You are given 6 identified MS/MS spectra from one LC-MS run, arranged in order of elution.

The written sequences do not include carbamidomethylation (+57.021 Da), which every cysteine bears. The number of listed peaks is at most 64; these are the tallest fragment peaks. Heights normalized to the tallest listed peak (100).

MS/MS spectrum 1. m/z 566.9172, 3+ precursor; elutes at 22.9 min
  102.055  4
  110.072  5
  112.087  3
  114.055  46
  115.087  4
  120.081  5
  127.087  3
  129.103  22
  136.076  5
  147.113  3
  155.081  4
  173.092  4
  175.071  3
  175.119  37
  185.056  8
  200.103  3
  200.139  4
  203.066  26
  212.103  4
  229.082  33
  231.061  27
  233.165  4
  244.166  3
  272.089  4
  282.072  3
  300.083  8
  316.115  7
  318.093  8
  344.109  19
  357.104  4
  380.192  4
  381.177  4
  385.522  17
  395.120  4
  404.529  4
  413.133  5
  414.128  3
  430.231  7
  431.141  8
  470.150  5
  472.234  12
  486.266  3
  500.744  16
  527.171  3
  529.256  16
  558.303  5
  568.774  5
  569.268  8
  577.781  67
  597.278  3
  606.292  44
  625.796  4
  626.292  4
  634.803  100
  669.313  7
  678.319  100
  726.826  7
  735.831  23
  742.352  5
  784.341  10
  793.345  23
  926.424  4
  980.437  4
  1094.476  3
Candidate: [Carbamyl]-ANDSGGPGGPSPSERDR
Confidence: 0.99
Protein match: Egl nine homolog 1 (EGLN1, Q9GZT9)
Measured neutral mass: 1697.730 Da
Stretches of unproven order: A1-N2, P10-S11, P12-D16
Fragment annotation: y13^2+ = 634.803 | y14^2+ = 678.319 | y11^2+ = 577.781 | y12^2+ = 606.292 | y1 = 175.119 | int. DS = 203.066 | y15^2+ = 735.831 | y10^2+ = 529.256 | y9^2+ = 500.744 | y8^2+ = 472.234 | y16-17^2+ = 784.341 | int. DS-18 = 185.056 | y11-17^2+ = 569.268 | y14-18^2+ = 669.313 | y15-18^2+ = 726.826 | y6-17 = 742.352 | y11-18^2+ = 568.774 | y6^2+ = 380.192 | int. GP = 155.081 | int. GGP = 212.103 | imm(E) = 102.055 | y13-17^2+ = 626.292 | y13-18^2+ = 625.796 | int. GP-28 = 127.087 | int. DS-28 = 175.071 | b4-17 = 414.128 | imm(R-17) = 112.087

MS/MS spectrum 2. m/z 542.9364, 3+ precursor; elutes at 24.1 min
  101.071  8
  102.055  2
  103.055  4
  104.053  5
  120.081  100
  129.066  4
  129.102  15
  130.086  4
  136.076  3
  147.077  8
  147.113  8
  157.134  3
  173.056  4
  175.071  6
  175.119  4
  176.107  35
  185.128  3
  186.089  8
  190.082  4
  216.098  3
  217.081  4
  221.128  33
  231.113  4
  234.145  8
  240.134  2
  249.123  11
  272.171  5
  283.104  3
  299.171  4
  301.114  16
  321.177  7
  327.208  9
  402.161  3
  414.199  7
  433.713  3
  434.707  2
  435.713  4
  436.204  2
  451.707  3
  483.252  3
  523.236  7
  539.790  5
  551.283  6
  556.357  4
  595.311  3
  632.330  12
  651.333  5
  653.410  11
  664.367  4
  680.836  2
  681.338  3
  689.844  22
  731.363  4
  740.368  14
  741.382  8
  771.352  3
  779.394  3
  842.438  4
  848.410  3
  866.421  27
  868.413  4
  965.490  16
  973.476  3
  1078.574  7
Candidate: FTDGQLVSQKSDSSK
Confidence: 0.99
Protein match: Egl nine homolog 1 (EGLN1, Q9GZT9)
Measured neutral mass: 1625.787 Da
Stretches of unproven order: G4-Q5
Fragment annotation: imm(F) = 120.081 | a2 = 221.128 | y8 = 866.421 | y13^2+ = 689.844 | int. DGQ = 301.114 | y9 = 965.490 | y1-18 = 129.102 | y14^2+ = 740.368 | y12^2+ = 632.330 | b2 = 249.123 | y1 = 147.113 | int. GQ = 186.089 | int. SS-28 = 147.077 | imm(Q) = 101.071 | y2 = 234.145 | y10 = 1078.574 | y5 = 523.236 | y3 = 321.177 | int. DGQL = 414.199 | int. SS = 175.071 | y10^2+ = 539.790 | y6 = 651.333 | int. DG = 173.056 | int. TD = 217.081 | b2-18 = 231.113 | y1-17 = 130.086 | y14-18^2+ = 731.363 | int. GQL = 299.171 | int. TDGQ = 402.161 | y8^2+ = 433.713 | int. SQ = 216.098 | y13-18^2+ isotope = 681.338 | y11-17^2+ = 595.311 | y7 = 779.394 | b8 = 848.410 | y9^2+ = 483.252 | y13-18^2+ = 680.836 | y4 = 436.204

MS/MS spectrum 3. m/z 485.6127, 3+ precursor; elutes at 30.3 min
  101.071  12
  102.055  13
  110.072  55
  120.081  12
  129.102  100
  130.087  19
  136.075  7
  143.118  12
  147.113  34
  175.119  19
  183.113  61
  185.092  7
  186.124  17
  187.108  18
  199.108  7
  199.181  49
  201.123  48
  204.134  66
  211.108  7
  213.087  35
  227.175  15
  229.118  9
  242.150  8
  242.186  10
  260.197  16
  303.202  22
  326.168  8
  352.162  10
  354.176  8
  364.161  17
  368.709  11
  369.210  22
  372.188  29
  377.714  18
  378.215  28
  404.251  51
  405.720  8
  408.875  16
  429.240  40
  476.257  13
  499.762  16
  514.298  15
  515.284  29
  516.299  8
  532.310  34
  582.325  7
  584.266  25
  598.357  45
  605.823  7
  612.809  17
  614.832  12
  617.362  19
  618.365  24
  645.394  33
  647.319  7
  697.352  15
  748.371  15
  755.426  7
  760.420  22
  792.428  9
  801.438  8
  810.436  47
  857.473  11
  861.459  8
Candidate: LLKGGEPDLQTVGK
Confidence: 0.99
Protein match: Nucleolar GTP-binding protein 2 (GNL2, Q13823)
Measured neutral mass: 1453.816 Da
Stretches of unproven order: K3-E6
Fragment annotation: y1-18 = 129.102 | y2 = 204.134 | int. TV-18 = 183.113 | y4 = 404.251 | a2 = 199.181 | int. TV = 201.123 | b8 = 810.436 | b6 = 598.357 | y8^2+ = 429.240 | int. PD = 213.087 | y5 = 532.310 | y1 = 147.113 | y6 = 645.394 | y5-17 = 515.284 | int. KGGE = 372.188 | y7 = 760.420 | y3 = 303.202 | y1-17 = 130.087 | y2-17 = 187.108 | y2-18 = 186.124 | b2 = 227.175 | y5-18 = 514.298 | imm(E) = 102.055 | imm(Q) = 101.071 | y12^2+ = 614.832 | y8 = 857.473 | int. LK = 242.186 | b8-18 = 792.428 | int. DL = 229.118 | int. LQ = 242.150 | int. PDL = 326.168 | b8^2+ = 405.720 | int. PD-28 = 185.092 | y12-18^2+ = 605.823

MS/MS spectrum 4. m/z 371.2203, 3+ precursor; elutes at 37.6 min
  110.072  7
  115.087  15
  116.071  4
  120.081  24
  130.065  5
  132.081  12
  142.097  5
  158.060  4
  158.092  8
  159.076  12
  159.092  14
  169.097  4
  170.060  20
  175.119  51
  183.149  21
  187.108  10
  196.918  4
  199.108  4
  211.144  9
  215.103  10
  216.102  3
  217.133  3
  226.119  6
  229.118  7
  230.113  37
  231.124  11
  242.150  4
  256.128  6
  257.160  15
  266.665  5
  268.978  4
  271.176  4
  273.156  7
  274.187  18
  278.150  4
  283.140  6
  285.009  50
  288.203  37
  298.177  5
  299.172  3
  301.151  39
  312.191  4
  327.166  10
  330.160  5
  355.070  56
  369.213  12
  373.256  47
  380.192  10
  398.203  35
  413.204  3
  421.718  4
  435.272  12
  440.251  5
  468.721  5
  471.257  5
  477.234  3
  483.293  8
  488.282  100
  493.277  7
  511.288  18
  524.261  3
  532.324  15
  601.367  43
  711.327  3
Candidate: TGAAPIIDVVR
Confidence: 0.99
Protein match: Large ribosomal subunit protein uL15 (RPL27A, P46776)
Measured neutral mass: 1110.639 Da
Stretches of unproven order: T1-G2
Fragment annotation: y4 = 488.282 | y1 = 175.119 | y3 = 373.256 | y5 = 601.367 | b4 = 301.151 | b3 = 230.113 | b5 = 398.203 | int. PI-28 = 183.149 | b6 = 511.288 | y2 = 274.187 | y2-17 = 257.160 | b2 = 159.076 | b5-18 = 380.192 | int. DV-28 = 187.108 | int. DV = 215.103 | int. PI = 211.144 | a6 = 483.293 | y1-17 = 158.092 | int. ID = 229.118 | a4 = 273.156 | b6-18 = 493.277 | b4-18 = 283.140 | y4-17 = 471.257 | int. AP = 169.097

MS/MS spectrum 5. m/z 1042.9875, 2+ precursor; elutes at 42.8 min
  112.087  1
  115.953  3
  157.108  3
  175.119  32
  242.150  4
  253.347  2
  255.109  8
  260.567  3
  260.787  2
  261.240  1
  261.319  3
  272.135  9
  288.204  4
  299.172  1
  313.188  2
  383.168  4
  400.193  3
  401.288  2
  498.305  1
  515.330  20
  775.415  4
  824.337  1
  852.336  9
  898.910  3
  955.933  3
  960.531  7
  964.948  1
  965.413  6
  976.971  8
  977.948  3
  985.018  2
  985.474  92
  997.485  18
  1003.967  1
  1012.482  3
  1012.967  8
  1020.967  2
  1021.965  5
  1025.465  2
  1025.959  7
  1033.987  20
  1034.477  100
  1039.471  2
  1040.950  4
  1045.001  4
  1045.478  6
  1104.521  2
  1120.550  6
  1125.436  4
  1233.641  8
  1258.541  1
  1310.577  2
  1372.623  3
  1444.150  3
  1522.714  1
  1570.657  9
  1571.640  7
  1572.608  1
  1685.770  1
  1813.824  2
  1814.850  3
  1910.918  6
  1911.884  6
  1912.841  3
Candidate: DRQYCELCGKMENLLR
Confidence: 0.99
Protein match: Egl nine homolog 1 (EGLN1, Q9GZT9)
Measured neutral mass: 2083.960 Da
Stretches of unproven order: C5-E6, G9-K10, M11-E12
Fragment annotation: precursor-17^2+ = 1034.477 | y15^2+ = 985.474 | y1 = 175.119 | y4 = 515.330 | precursor-18^2+ = 1033.987 | b12 = 1570.657 | b2 = 272.135 | b6 = 852.336 | y10 = 1233.641 | b2-17 = 255.109 | y15-17^2+ = 976.971 | y8 = 960.531 | b7 = 965.413 | y9 = 1120.550 | y6 = 775.415 | b3-17 = 383.168 | b8 = 1125.436 | y2 = 288.204 | y1-18 = 157.108 | b15^2+ = 955.933 | b3 = 400.193 | y14-17^2+ = 898.910 | y14 = 1813.824 | b10 = 1310.577 | y3 = 401.288 | y4-17 = 498.305 | y13 = 1685.770 | y12 = 1522.714 | imm(R-17) = 112.087 | a6 = 824.337

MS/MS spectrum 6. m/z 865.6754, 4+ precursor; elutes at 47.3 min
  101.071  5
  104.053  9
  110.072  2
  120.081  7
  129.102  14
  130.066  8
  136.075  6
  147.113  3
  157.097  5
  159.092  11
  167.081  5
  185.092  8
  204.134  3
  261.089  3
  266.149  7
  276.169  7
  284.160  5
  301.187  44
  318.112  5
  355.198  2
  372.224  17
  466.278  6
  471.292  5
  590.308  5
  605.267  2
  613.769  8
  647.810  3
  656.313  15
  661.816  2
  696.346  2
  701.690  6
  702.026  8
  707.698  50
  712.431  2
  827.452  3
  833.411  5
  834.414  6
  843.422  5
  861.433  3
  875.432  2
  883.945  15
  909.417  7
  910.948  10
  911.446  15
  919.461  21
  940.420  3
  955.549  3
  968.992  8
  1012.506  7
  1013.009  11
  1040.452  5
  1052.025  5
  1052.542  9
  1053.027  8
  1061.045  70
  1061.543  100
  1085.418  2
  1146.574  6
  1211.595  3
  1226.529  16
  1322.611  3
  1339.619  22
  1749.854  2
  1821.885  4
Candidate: FKQWTSMMEGLPSVATQEANMHKN[Deamidated]GAIVAPGK
Confidence: 0.98
Protein match: Trinucleotide repeat-containing gene 6B protein (TNRC6B, Q9UPQ9)
Measured neutral mass: 3458.672 Da
Stretches of unproven order: F1-K2, Q3-W4, T5-M7, E9-G10, Q17-H22, G25-I27
Fragment annotation: y21^2+ isotope = 1061.543 | y21^2+ = 1061.045 | y21^3+ = 707.698 | y3 = 301.187 | b11 = 1339.619 | y18^2+ = 919.461 | y4 = 372.224 | b10 = 1226.529 | y17^2+ = 883.945 | y18-17^2+ isotope = 911.446 | y1-18 = 129.102 | imm(W) = 159.092 | y20^2+ isotope = 1013.009 | y18-17^2+ = 910.948 | y21-17^2+ = 1052.542 | imm(M) = 104.053 | int. PS = 185.092 | y19^2+ = 968.992 | b10^2+ = 613.769 | y20^2+ = 1012.506 | b2 = 276.169 | imm(F) = 120.081 | b7 = 909.417 | y16^2+ = 833.411 | int. PS-18 = 167.081 | y21-18^2+ = 1052.025 | b4 = 590.308 | b8 = 1040.452 | imm(Q) = 101.071 | y5 = 471.292 | int. PS-28 = 157.097 | y3-17 = 284.160 | int. MEG = 318.112 | y1 = 147.113 | y2 = 204.134 | y10 = 955.549 | precursor-17^4+ = 861.433 | y9 = 827.452 | int. ME = 261.089 | y4-17 = 355.198 | y14-17^2+ = 696.346 | imm(H) = 110.072 | y17-17 = 1749.854 | y8 = 712.431 | b10-17^2+ = 605.267 | y17-17^2+ = 875.432

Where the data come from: Species: Homo sapiens. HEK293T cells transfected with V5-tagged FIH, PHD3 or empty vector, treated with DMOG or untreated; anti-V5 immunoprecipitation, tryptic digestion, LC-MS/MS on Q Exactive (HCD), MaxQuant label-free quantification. Experimental condition: strain: HEK293T; medium: DMEM with 10% fetal calf serum and 2 mM glutamine; method: Q Exactive, HCD, label-free. Digestion protease: trypsin. Dissociation method: HCD.